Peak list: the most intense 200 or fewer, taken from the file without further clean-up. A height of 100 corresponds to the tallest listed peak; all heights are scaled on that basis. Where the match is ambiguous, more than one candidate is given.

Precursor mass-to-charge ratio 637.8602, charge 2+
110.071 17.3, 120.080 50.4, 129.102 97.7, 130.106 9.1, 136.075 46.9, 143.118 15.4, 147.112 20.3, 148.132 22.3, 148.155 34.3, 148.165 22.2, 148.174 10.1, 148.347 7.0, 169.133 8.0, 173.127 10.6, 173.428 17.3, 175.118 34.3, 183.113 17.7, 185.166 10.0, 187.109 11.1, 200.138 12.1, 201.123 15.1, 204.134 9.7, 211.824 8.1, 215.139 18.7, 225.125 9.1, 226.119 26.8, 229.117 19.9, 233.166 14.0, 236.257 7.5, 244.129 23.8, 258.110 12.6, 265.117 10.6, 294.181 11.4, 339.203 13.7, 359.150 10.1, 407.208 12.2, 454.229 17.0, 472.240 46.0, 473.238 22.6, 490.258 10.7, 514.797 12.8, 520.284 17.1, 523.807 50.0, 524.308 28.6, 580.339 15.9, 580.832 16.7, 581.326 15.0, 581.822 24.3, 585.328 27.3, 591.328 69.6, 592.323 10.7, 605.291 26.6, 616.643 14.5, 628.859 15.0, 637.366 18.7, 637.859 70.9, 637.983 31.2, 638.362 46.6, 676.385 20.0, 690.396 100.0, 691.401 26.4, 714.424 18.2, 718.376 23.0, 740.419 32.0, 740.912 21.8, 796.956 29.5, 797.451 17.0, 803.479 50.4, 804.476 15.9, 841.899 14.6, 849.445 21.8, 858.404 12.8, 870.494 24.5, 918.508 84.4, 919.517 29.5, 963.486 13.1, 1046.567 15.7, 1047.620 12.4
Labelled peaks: 175.12: y1 | 201.12: a2 | 229.12: b2 | 339.20: b3-H2O | 407.21: y3 | 454.23: b4-H2O | 472.24: b4 | 514.80: y9-H2O++ | 520.28: y4 | 523.81: y9++ | 524.31: y9++ isotope | 581.33: y10++ | 585.33: b5 | 591.33: y5 | 628.86: parent-H2O++ | 637.86: parent++ | 638.36: parent++ isotope | 690.40: y6 | 691.40: y6 isotope | 803.48: y7 | 804.48: y7 isotope | 918.51: y8 | 919.52: y8 isotope
Likeliest peptide: LDKDIVALMTR - 99%
Mods: none; Chemical formula: C55H99N15O17S; Error: -0.4 ppm; Intensity explained: 43%; Source protein: DNA topoisomerase 2-beta (TOP2B, Q02880); Order taken from the database: M9-T10

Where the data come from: The sample was obtained from Homo sapiens. The sample: strain: HaCaT; material: keratinocyte cell lysate; medium: DMEM with 10% fetal bovine serum. Proteolytic enzyme: trypsin. For these measurements the instrument was Orbitrap Fusion and fragmentation was done by HCD.